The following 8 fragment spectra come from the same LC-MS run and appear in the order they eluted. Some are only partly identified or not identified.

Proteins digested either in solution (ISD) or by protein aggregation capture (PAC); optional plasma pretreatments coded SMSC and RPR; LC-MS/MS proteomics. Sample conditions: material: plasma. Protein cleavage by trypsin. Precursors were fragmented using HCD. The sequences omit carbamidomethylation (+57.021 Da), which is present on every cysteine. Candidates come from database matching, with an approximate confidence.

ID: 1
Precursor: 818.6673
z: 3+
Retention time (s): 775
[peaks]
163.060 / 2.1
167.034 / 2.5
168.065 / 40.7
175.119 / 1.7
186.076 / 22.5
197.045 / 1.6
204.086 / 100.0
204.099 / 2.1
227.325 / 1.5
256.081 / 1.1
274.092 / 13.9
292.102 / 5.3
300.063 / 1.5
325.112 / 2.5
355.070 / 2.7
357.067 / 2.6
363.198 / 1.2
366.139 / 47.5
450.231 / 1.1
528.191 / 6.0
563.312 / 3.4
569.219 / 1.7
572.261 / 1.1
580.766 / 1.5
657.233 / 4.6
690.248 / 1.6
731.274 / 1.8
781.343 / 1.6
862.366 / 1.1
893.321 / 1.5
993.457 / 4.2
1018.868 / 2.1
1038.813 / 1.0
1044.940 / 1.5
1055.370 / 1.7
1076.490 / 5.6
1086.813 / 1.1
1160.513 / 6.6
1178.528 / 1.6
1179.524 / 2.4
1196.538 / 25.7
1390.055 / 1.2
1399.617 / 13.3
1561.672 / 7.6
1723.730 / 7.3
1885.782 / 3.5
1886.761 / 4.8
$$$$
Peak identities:
175.12  y1+ +R
363.20  y3+ +ST
450.23  y4+ +S
563.31  y5+ +I
168.07  ox HexNAc-2H2O
186.08  ox HexNAc-H2O
204.09  ox HexNAc
366.14  ox HexHexNAc
528.19  ox Hex2HexNAc
781.34  Y3++
862.37  Y4++
993.46  Y0+
1196.54  Y1+
1399.62  Y2+
1561.67  Y3+
1723.73  Y4+
1885.78  Y5+
Peptide: NNSDISSTR plus an N-glycan near 1461 Da; its composition is open
Confidence: 90%
Other possibilities: none

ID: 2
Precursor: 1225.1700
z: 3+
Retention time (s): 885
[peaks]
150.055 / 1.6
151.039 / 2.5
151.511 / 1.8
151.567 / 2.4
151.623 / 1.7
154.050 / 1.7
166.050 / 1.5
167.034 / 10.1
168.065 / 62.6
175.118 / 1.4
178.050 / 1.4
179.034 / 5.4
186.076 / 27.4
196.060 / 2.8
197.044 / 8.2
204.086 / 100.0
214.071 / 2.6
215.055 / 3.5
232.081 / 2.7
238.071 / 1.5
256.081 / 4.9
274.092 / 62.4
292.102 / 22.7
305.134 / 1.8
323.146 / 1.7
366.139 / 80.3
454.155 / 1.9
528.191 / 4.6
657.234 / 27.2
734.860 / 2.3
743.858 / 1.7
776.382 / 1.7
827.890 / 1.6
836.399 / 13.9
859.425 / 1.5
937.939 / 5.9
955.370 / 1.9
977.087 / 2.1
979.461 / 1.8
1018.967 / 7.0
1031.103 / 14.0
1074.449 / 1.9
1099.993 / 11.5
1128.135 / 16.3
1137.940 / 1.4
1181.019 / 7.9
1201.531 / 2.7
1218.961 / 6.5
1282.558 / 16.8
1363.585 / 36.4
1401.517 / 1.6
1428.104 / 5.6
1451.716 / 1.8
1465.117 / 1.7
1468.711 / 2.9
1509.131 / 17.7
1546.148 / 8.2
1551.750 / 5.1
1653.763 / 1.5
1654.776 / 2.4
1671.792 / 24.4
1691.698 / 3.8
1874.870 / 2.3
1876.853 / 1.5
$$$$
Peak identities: no ion series assigned
Peptide: unassigned

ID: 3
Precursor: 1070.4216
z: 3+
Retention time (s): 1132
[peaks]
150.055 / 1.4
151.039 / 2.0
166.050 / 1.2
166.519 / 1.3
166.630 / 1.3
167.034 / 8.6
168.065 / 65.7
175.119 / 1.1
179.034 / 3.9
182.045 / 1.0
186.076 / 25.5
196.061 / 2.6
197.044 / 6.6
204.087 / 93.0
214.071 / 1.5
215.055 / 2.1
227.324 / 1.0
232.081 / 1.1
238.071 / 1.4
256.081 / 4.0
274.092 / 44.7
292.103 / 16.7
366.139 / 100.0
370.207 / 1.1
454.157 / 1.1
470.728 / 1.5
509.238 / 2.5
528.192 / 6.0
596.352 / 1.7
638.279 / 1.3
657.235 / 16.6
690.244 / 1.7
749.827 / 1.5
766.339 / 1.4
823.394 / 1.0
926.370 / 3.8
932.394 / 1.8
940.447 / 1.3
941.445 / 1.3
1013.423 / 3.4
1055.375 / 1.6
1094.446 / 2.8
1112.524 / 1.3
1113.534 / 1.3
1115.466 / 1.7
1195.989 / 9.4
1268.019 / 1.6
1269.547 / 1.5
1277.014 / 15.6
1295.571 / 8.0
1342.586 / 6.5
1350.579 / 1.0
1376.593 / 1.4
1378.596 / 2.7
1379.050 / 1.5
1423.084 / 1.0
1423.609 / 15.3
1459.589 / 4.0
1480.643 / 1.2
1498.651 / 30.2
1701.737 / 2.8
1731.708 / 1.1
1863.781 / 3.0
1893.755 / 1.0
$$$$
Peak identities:
509.24  y4+
638.28  y5+ +E
766.34  y6+ +Q
926.37  y7+ +C
370.21  b4+
168.07  ox HexNAc-2H2O
186.08  ox HexNAc-H2O
204.09  ox HexNAc
274.09  ox NeuAc-H2O
292.10  ox NeuAc
366.14  ox HexHexNAc
528.19  ox Hex2HexNAc
657.24  ox HexHexNAcNeuAc
749.83  Y1++
932.39  Y3++
1013.42  Y4++
1094.45  Y5++
1295.57  Y0+
1498.65  Y1+
1701.74  Y2+
1863.78  Y3+
Peptide: GVN[Glycan:HexNAc4Hex5NeuAc1]VCQETCTK
Confidence: 90%
Other possibilities: none
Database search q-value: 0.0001

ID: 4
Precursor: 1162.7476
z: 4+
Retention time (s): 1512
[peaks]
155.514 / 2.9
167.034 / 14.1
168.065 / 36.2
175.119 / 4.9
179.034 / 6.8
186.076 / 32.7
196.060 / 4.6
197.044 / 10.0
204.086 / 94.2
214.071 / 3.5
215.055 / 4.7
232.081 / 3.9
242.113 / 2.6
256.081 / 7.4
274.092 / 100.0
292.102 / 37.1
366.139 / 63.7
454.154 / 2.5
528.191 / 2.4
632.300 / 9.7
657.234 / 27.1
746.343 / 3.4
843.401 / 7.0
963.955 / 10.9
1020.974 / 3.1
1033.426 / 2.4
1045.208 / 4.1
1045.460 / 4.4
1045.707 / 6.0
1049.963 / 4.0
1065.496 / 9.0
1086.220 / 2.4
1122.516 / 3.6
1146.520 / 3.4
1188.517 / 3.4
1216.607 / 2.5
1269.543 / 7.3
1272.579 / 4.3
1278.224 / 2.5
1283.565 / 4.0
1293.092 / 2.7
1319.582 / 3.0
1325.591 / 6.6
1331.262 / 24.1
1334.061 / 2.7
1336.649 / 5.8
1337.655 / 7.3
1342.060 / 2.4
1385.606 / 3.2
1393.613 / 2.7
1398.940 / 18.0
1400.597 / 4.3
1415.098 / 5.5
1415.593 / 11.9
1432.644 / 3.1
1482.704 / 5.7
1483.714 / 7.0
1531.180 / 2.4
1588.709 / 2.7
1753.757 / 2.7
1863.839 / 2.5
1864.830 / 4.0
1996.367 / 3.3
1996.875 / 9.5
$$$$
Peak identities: no ion series assigned
Peptide: no peptide assigned

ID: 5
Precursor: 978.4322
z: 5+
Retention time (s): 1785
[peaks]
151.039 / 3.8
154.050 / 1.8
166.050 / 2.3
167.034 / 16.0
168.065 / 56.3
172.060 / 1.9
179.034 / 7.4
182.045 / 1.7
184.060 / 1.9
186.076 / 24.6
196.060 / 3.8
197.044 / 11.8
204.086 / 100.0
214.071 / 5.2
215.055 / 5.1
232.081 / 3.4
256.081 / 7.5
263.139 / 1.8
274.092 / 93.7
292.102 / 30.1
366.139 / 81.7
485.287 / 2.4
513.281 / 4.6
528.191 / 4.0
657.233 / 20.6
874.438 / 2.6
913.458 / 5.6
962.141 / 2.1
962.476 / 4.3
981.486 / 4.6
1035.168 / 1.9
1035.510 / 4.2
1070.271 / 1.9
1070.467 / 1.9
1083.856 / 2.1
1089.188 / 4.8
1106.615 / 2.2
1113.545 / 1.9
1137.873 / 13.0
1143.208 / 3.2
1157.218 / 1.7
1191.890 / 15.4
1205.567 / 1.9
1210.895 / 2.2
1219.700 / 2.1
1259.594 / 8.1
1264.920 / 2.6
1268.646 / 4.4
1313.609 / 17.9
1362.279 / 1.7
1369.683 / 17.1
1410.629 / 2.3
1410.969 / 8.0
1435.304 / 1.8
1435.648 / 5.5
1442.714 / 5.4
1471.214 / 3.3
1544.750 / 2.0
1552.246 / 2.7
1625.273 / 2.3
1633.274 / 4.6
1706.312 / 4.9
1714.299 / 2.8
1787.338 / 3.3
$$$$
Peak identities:
263.14  b2+ +VY
513.28  b4+ +IH
1106.62  b9+
1219.70  b10+ +I
485.29  a4+
168.07  ox HexNAc-2H2O
186.08  ox HexNAc-H2O
204.09  ox HexNAc
274.09  ox NeuAc-H2O
292.10  ox NeuAc
366.14  ox HexHexNAc
528.19  ox Hex2HexNAc
657.23  ox HexHexNAcNeuAc
913.46  Y1+++
962.14  Y1+Fuc+++
1035.17  Y3+++
1089.19  Y4+++
1143.21  Y5+++
1369.68  Y1++
1442.71  Y1+Fuc++
1471.21  Y2++
1552.25  Y3++
1633.27  Y4++
1714.30  Y5++
962.48  Y1+Fuc+++ isotope
1035.51  Y3+++ isotope
Peptide: VYIHPFHLVIHN[Glycan:HexNAc4Hex5Fuc1NeuAc2]ESTCEQLAK with an M+2 precursor
Confidence: 90%
Other possibilities: none
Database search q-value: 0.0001

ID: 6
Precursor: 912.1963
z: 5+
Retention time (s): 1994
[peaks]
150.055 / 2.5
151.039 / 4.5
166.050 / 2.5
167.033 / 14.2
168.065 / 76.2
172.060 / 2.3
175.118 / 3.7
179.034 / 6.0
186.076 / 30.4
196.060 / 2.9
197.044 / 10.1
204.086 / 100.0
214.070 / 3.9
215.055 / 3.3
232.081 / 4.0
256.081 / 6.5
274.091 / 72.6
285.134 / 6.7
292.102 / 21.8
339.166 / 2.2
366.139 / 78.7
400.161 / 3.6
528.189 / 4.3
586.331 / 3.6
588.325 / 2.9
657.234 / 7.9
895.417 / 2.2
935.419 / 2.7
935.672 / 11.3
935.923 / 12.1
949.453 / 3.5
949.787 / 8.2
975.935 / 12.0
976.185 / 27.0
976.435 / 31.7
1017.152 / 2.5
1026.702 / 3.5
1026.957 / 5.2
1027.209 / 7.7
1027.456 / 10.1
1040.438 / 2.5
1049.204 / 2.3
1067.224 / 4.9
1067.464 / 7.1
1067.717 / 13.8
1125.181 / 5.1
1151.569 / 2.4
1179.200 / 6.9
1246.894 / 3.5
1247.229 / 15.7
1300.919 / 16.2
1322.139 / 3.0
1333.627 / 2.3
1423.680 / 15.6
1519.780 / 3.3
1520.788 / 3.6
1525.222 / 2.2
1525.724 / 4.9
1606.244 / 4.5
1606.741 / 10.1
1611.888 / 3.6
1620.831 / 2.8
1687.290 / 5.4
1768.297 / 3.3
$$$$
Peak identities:
175.12  y1+ +R
588.33  y4+ +HYI
285.13  b2+ +FH
400.16  b3+ +D
1040.44  b9+
935.42  b16++
168.07  ox HexNAc-2H2O
186.08  ox HexNAc-H2O
204.09  ox HexNAc
274.09  ox NeuAc-H2O
292.10  ox NeuAc
366.14  ox HexHexNAc
528.19  ox Hex2HexNAc
657.23  ox HexHexNAcNeuAc
949.45  Y1+++
1017.15  Y2+++
1125.18  Y4+++
1179.20  Y5+++
1322.14  Y0++
1423.68  Y1++
1525.22  Y2++
1606.24  Y3++
1768.30  Y5++
949.79  Y1+++ isotope
1525.72  Y2++ isotope
1606.74  Y3++ isotope
Peptide: FHDVSESTHWTPFLN[Glycan:HexNAc4Hex5NeuAc1]ASVHYIR
Confidence: 90%
Other possibilities: none
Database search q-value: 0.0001

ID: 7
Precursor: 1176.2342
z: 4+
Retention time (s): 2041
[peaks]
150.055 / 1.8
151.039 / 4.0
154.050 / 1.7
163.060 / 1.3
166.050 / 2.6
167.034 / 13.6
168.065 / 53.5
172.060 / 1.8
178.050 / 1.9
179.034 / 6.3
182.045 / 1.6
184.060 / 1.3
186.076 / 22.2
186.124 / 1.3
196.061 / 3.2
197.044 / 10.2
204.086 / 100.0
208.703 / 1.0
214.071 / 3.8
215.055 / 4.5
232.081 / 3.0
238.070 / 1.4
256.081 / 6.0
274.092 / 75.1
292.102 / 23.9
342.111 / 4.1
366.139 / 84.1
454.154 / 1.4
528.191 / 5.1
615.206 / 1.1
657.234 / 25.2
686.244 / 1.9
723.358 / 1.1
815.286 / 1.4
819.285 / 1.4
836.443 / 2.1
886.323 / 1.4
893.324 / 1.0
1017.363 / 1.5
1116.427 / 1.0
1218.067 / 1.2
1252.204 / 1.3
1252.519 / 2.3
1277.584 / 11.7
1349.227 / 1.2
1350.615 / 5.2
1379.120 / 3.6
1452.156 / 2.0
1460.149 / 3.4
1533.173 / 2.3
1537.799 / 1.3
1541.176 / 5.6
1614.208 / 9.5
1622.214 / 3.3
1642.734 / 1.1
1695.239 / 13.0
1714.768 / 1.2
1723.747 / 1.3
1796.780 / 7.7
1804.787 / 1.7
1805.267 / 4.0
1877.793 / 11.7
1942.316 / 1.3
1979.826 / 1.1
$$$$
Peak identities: no ion series assigned
Peptide: unassigned

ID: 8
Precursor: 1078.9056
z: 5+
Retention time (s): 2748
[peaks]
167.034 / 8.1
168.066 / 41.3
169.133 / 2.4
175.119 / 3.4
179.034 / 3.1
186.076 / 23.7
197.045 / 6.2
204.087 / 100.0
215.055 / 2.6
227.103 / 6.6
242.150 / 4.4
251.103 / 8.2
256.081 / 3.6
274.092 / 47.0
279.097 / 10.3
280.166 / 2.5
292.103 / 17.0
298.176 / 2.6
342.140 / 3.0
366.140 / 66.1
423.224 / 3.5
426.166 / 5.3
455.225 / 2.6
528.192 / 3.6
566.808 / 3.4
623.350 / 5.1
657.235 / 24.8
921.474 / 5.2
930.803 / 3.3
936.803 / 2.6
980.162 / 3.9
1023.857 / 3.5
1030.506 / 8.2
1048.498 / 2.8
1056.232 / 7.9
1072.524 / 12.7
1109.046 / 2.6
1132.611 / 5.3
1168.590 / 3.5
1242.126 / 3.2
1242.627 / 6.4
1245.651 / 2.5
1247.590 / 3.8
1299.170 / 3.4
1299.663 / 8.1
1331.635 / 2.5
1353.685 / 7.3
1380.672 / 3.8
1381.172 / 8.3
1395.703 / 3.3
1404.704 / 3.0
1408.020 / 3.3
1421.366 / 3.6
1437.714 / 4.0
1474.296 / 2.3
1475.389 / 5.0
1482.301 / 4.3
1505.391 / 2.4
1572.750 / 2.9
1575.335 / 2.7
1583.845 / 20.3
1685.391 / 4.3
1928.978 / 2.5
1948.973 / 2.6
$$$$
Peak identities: no ion series assigned
Peptide: unassigned